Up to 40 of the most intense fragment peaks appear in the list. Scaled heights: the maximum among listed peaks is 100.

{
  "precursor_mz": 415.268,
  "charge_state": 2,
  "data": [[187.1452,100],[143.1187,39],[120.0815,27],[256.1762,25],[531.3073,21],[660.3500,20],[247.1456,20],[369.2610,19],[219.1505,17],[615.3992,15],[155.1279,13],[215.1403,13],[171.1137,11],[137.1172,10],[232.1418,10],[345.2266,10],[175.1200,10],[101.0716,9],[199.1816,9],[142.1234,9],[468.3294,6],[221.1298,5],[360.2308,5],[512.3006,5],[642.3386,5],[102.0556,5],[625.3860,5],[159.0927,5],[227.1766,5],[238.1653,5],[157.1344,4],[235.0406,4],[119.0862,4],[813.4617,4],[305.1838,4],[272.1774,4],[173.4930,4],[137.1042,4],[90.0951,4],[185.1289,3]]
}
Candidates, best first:
- TIFVLTK[Label:13C(6)15N(2)]	near certain
Mods: a heavy SILAC label on K7; Calculated mass: 828.5200 Da; Share of listed intensity explained: 55%; Cleavages seen: 5 of 6; Protein match: Dynamin-like GTPase OPA1, mitochondrial (OPA1, O60313); Precursor neutral mass: 828.521 Da; Order not shown by the fragments: T1-I2
Assignments: 155.1279 -> y1+; 256.1762 -> y2+; 369.2610 -> y3+; 468.3294 -> y4+; 615.3992 -> y5+; 215.1403 -> b2+; 137.1172 -> y1-H2O+; 238.1653 -> y2-H2O+; 187.1452 -> a2+; 219.1505 -> int FV-CO; 247.1456 -> int FV; 360.2308 -> int IFV; 120.0815 -> Imm-F

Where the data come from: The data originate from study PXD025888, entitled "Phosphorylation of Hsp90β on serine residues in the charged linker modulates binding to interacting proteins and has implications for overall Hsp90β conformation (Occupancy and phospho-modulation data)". Taxon: Homo sapiens. Acquisition instrument: Orbitrap Fusion.